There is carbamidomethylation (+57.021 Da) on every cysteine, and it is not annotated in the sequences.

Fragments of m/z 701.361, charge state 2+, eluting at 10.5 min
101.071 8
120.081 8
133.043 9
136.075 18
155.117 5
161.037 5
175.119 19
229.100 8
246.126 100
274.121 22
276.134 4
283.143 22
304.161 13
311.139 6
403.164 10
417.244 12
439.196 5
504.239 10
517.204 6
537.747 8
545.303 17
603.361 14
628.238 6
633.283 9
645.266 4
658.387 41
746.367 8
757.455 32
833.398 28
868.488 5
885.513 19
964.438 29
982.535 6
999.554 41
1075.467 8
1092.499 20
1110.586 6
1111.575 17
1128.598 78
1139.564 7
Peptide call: CIENQVLQLER (confidence 99%)
PTMs: only the fixed ones
Elemental formula: C58H100N18O20S
Cleavages seen: 9 of 10
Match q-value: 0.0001
Identified fragments: immonium Q (101.071) | a1 (133.043) | y1 (175.119) | a2 (246.126) | b2 (274.121) | y2 (304.161) | b3 (403.164) | y3 (417.244) | b4 (517.204) | y4 (545.303) | b5-NH3 (628.238) | b5 (645.266) | y5 (658.387) | y6 (757.455) | y7-NH3 (868.488) | y7 (885.513) | y8-NH3 (982.535) | y8 (999.554) | y9-H2O (1110.586) | y9-NH3 (1111.575) | y9 (1128.598)
Likely also present: YFQMSLEAEER, charge 2, m/z 701.82; its peaks: b2 (311.139) | b3 (439.196) | y4 (504.239) | y5 (633.283) | y6 (746.367) | y7 (833.398) | y8 (964.438) | y9 (1092.499)

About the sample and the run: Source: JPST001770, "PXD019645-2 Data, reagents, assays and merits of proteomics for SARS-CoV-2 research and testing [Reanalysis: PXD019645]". The proteins had been digested by trypsin. Mass spectrometer used: Orbitrap Fusion Lumos.